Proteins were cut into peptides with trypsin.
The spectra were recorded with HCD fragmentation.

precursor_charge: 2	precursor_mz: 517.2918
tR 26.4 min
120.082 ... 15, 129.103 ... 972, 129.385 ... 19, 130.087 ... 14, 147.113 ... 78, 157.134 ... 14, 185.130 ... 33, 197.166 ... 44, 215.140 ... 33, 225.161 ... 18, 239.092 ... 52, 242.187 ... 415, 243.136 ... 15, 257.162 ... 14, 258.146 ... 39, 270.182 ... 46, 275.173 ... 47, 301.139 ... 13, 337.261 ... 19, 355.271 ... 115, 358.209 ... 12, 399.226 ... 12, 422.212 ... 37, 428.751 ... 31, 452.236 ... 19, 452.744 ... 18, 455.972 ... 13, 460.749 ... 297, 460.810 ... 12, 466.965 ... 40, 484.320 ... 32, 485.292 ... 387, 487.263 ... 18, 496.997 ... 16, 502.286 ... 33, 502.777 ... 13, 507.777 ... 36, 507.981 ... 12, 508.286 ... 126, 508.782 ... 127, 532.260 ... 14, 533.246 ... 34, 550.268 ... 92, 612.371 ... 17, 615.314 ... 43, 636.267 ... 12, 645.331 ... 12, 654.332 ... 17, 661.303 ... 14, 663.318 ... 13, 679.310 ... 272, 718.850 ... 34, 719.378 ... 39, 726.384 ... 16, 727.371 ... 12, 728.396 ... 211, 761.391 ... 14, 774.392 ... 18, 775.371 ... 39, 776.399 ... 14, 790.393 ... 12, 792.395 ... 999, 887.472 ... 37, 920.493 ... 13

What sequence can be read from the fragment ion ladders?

In neutral form, the 2+ precursor at m/z 517.2918 has a mass of 1032.569 Da.

y ladder from the C-terminus, baseline water + proton = 19.018:
y1 147.113: +128.095 = K
y2 275.173: +128.060 = Q
y3 422.212: +147.039 = M(+15.99)
y4 550.268: +128.056 = Q
y5 679.310: +129.042 = E
y6 792.395: +113.085 = L/I
y7 920.493: +128.098 = K
MH+ - last y ion: 113.08 = L/I

b series, N-terminal end first, starting from the mass of a proton (1.007):
b2 242.187: +241.180 = a gap that could be K + L/I
b3 355.271: +113.084 = L/I
b4 484.320: +129.049 = E
b5 612.371: +128.051 = Q
b7 887.472: +275.101 = a gap that could be M(+15.99) + Q
Going from the last b ion to the whole peptide (MH+ minus water): 128.09 = K

The matching peptide is LKIEQM[+15.9949]QK; 1032.564 Da is its calculated mass. Caveat: nothing in these steps tells L from I.

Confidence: near certain, 99%
Peak labels:
- 129.103: y1-H2O
- 130.087: y1-NH3
- 147.113: y1
- 215.140: internal-IE-CO
- 225.161: b2-NH3
- 242.187: b2
- 243.136: internal-IE
- 257.162: y2-H2O
- 258.146: y2-NH3
- 275.173: y2
- 337.261: b3-H2O
- 355.271: b3
- 358.209: y3-CH4SO
- 422.212: y3
- 428.751: y7-CH4SO^2
- 452.236: y7-NH3^2
- 460.749: y7^2
- 484.320: b4
- 485.292: parent-CH4SO^2
- 508.286: parent-H2O^2
- 508.782: parent-NH3^2
- 532.260: y4-H2O
- 533.246: y4-NH3
- 550.268: y4
- 612.371: b5
- 615.314: y5-CH4SO
- 661.303: y5-H2O
- 679.310: y5
- 728.396: y6-CH4SO
- 774.392: y6-H2O
- 775.371: y6-NH3
- 792.395: y6
- 887.472: b7
- 920.493: y7